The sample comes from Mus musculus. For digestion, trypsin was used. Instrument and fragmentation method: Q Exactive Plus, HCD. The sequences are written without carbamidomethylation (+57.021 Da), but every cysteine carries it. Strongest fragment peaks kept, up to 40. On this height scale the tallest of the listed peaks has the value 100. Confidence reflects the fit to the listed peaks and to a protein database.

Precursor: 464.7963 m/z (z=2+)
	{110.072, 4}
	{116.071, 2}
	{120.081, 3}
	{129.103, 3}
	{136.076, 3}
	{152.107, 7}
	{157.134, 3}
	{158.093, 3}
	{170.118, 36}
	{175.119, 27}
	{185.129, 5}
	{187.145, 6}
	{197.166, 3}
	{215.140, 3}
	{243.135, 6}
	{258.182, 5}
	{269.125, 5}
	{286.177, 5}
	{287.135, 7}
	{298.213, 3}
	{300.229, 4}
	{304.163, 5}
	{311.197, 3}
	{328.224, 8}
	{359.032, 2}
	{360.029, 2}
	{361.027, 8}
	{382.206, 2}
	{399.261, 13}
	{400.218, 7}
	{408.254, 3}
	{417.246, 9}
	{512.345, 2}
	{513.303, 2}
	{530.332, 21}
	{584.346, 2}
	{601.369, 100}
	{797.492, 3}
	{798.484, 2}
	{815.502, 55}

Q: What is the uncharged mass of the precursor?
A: 927.578 Da, from (m/z − 1.00728) × 2.

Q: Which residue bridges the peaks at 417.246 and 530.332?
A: The residue mass of leucine or isoleucine (L/I) is 113.084, which matches the gap of 113.086.

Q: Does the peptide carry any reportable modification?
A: Yes. To be listed: hydroxyisobutyrylation on K2.

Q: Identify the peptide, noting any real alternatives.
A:
- IK(hib)ALLER - high, 90%

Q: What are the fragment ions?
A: 601.369 -> y5+ | 815.502 -> y6+ | 175.119 -> y1+ | 530.332 -> y4+ | 399.261 -> b3+ | 417.246 -> y3+ | 328.224 -> b2+ | 400.218 -> y3-NH3+ | 287.135 -> y2-NH3+ | 243.135 -> internal-LE | 185.129 -> internal-AL | 258.182 -> internal-K(hib)A-CO | 304.163 -> y2+ | 286.177 -> internal-K(hib)A | 300.229 -> a2+ | 408.254 -> y6++ | 311.197 -> b2-NH3+ | 215.140 -> internal-LE-CO | 158.093 -> y1-NH3+ | 298.213 -> internal-ALL | 157.134 -> internal-AL-CO | 797.492 -> y6-H2O+ | 584.346 -> y5-NH3+ | 513.303 -> y4-NH3+ | 512.345 -> b4+

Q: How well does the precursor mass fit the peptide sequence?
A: With a calculated m/z of 464.7949, the error comes to +2.9 ppm.

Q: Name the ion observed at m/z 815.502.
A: m/z 815.502 corresponds to y6+, i.e. the last 6 residues (KALLER), charge 1+.

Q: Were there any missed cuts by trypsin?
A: Count: 0.